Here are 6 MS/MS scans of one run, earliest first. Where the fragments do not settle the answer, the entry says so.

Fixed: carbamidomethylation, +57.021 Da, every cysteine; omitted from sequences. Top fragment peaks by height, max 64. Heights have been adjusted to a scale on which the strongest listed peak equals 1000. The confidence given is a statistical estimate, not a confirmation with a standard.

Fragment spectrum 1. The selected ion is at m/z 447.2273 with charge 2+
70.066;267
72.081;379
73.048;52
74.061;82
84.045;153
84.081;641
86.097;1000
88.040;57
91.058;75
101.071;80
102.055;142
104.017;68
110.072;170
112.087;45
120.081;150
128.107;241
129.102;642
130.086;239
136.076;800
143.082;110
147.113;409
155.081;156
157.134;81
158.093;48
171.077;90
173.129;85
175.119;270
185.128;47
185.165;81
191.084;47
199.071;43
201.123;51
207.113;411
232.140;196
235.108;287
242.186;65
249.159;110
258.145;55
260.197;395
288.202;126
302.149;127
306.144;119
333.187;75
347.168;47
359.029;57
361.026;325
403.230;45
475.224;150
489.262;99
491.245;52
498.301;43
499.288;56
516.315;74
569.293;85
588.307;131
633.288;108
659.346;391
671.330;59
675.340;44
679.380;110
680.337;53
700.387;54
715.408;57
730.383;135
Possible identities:
* YAALQN[Deamidated]GR	secure
Formula: C38H60N12O13 | Order not fixed by the main ion series: none
Explained peaks: 86.097 (immonium L/I); 136.076 (immonium Y); 207.113 (a2); 659.346 (y6); 235.108 (b2); 175.119 (y1); 232.140 (y2); 84.045 (immonium Q-NH3); 475.224 (y4); 730.383 (y7); 588.307 (y5); 306.144 (b3); 101.071 (immonium Q); 158.093 (y1-NH3); 347.168 (y3); 112.087 (immonium R-NH3)

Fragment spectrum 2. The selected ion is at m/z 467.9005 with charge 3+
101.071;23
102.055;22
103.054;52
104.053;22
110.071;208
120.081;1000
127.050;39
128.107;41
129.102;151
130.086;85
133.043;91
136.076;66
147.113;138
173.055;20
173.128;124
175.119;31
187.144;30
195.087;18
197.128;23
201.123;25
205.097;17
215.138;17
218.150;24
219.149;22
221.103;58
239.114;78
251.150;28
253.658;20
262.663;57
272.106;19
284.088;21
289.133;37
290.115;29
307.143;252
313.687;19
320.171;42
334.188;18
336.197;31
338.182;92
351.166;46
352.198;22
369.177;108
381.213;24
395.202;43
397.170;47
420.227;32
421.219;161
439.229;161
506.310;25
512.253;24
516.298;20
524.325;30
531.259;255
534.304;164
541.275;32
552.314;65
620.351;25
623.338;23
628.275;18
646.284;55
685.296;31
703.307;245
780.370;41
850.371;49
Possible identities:
* SLHTLFGDE[Dehydrated]LCK	favoured
* SLHTLFGD[Dehydrated]ELCK	outside chance
Explained peaks (best match): 120.081 (immonium F); 531.259 (y4); 307.143 (y2); 703.307 (y6); 110.071 (immonium H); 534.304 (b5-H2O); 439.229 (b4); 421.219 (b4-H2O); 129.102 (y1-H2O); 147.113 (y1); 173.128 (a2); 338.182 (b3); 133.043 (immonium C(cam)); 130.086 (y1-NH3); 239.114 (int. HT); 552.314 (b5); 221.103 (int. HT-H2O); 646.284 (y5); 850.371 (y7); 397.170 (int. GDE[Dehydrated]L); 320.171 (b3-H2O); 289.133 (y2-H2O); 420.227 (y3); 685.296 (y6-H2O); 187.144 (int. TL-CO); 290.115 (y2-NH3); 251.150 (int. LH); 201.123 (b2); 197.128 (int. TL-H2O); 352.198 (int. LHT); 284.088 (int. GDE[Dehydrated]); 173.055 (int. GD); 628.275 (y5-H2O); 334.188 (int. LHT-H2O); 205.097 (int. FG); 215.138 (int. TL)

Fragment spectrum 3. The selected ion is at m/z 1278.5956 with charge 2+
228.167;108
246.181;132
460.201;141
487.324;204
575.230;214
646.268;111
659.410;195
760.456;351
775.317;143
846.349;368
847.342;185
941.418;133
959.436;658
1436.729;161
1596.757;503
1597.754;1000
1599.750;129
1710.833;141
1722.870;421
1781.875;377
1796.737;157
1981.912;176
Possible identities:
* KTDDDAEAICSMCNALTTAQIVK with an M+1 precursor	probable
Formula: C103H175N29O40S3 | Order not fixed by the main ion series: K1-D4, S11-L16, T18-A19, Q20-I21, V22-K23
Explained peaks: 1597.754 (y14 isotope); 959.436 (b9); 1596.757 (y14); 846.349 (b8); 760.456 (y7); 575.230 (b5); 487.324 (y4); 659.410 (y6); 1436.729 (y13); 775.317 (b7); 460.201 (b4); 941.418 (b9-H2O); 246.181 (y2); 646.268 (b6)

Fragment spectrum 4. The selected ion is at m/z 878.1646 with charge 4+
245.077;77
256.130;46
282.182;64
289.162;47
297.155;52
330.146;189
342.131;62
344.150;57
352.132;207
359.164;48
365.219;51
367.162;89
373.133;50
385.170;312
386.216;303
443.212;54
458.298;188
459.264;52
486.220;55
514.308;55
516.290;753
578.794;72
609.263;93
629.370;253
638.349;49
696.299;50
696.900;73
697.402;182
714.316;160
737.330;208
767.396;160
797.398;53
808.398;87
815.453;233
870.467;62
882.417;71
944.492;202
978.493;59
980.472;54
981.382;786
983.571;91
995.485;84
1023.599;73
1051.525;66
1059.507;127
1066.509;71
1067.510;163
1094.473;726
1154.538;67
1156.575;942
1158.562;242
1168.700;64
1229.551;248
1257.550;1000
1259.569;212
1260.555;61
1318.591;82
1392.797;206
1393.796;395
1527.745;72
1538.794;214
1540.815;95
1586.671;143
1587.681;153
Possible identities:
* RSDSYQEDIYPMTPGTEPALTPDEWLGGINR with an M+1 precursor	secure
Formula: C153H230N40O53S | Order not fixed by the main ion series: R1-D3, S4-Y5, E7-D8, P11-T13, P14-E17, P18-T21, G28-I29, N30-R31
Explained peaks: 1257.550 (b10); 1156.575 (y10); 981.382 (b8); 516.290 (y5); 1094.473 (b9); 385.170 (int. PGTE); 629.370 (y6); 815.453 (y7); 1538.794 (y14); 737.330 (b6); 944.492 (y8); 330.146 (int. PMT); 1587.681 (b13 isotope); 1586.671 (b13); 1059.507 (y9); 609.263 (b5); 245.077 (int. ED); 578.794 (y10++); 282.182 (int. PAL); 342.131 (int. PDE); 486.220 (int. QEDI); 459.264 (y4); 373.133 (int. QED); 359.164 (b3); 289.162 (y2); 256.130 (int. TPG)

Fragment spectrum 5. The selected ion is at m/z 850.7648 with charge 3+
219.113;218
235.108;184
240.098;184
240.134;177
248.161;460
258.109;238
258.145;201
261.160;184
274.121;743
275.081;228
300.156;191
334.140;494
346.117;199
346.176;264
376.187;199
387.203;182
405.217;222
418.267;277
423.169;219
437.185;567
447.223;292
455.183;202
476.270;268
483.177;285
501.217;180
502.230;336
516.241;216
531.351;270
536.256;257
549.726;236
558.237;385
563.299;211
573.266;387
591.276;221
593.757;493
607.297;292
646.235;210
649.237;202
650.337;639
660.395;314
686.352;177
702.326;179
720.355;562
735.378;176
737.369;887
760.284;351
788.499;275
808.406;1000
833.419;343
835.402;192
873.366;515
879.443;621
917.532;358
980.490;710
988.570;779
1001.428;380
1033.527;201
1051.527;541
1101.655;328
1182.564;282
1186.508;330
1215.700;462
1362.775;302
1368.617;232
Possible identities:
* CNAHYNLQNAFNLAEKELGLTK with an M+2 precursor	secure
Formula: C111H174N32O35S | Order not fixed by the main ion series: C1-N2, E15-K16, G19-L20, T21-K22
Explained peaks: 988.570 (y9); 437.185 (b7++); 873.366 (b7); 593.757 (b10++); 1215.700 (y11); 248.161 (y2); 558.237 (b9++); 1001.428 (b8); 917.532 (y8); 760.284 (b6); 1186.508 (b10); 1101.655 (y10); 660.395 (y6); 1362.775 (y12); 483.177 (b4); 418.267 (y4); 531.351 (y5); 549.726 (b9-NH3++); 275.081 (b2); 646.235 (b5); 455.183 (a4); 346.117 (b3); 300.156 (int. ELG); 501.217 (b8++)

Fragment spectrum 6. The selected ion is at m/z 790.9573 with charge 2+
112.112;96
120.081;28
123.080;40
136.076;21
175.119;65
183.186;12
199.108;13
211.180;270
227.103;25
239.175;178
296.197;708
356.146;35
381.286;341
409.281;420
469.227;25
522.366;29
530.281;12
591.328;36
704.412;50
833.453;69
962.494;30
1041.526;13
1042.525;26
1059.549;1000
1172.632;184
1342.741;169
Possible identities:
* [Delta:H(2)C(2)]-VLGLLPEEITAMLR	probable
Order not fixed by the main ion series: V1-L2, T10-L13
Explained peaks: 1059.549 (y9); 296.197 (b3); 409.281 (b4); 381.286 (a4); 211.180 (a2); 1172.632 (y10); 239.175 (b2); 1342.741 (y12); 833.453 (y7); 175.119 (y1); 704.412 (y6); 591.328 (y5); 356.146 (int. PEE); 962.494 (y8); 522.366 (b5); 1042.525 (y9-NH3); 227.103 (int. PE); 469.227 (int. LPEE); 199.108 (int. PE-CO); 530.281 (y9++)

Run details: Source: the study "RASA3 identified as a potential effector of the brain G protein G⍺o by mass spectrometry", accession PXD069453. The analysed material came from Mus musculus. Recorded for this sample: material: whole brain lysate immunoprecipitate; treatment: control IgG IP; extract: gel plug in-gel tryptic digest. Proteins were cut into peptides with trypsin. Mass spectrometer used: Q Exactive Plus.